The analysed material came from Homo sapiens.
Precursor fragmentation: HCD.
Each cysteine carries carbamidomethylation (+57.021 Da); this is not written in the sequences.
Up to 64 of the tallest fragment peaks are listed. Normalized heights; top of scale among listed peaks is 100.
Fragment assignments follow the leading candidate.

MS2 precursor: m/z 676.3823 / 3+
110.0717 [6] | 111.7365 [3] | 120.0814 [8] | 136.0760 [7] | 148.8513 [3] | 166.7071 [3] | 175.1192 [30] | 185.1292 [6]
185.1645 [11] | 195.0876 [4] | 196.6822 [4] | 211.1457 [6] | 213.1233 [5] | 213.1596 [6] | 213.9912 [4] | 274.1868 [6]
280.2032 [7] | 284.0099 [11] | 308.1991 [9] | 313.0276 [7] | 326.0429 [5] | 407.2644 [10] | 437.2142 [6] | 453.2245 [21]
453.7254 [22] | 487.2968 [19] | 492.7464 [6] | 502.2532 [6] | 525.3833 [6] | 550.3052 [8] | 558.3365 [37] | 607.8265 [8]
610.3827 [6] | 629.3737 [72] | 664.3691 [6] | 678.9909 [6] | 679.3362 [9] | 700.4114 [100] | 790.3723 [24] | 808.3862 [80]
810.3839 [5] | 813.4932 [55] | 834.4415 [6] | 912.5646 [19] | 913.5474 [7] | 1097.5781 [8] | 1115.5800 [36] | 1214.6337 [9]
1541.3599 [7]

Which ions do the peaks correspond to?
110.07,H immonium
175.12,y1
185.13,internal LA
185.16,internal LV-CO
195.09,b2
211.15,internal PL
213.16,internal LV
274.19,y2
308.20,internal PPL
407.26,internal PPLV
437.21,b4
453.22,b8²⁺
453.73,b8²⁺ iso1
487.30,y4
492.75,b9-H2O²⁺
550.31,b5
558.34,y5
607.83,b11²⁺
610.38,y12²⁺
629.37,y6
664.37,b12²⁺
679.34,b6
700.41,y7
790.37,b7-H2O
808.39,b7
813.49,y8
912.56,y9
1097.58,b10-H2O
1115.58,b10
1214.63,b11

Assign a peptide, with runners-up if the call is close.
1) HGIELEEPPLVLAAANVVR (confidence 99%)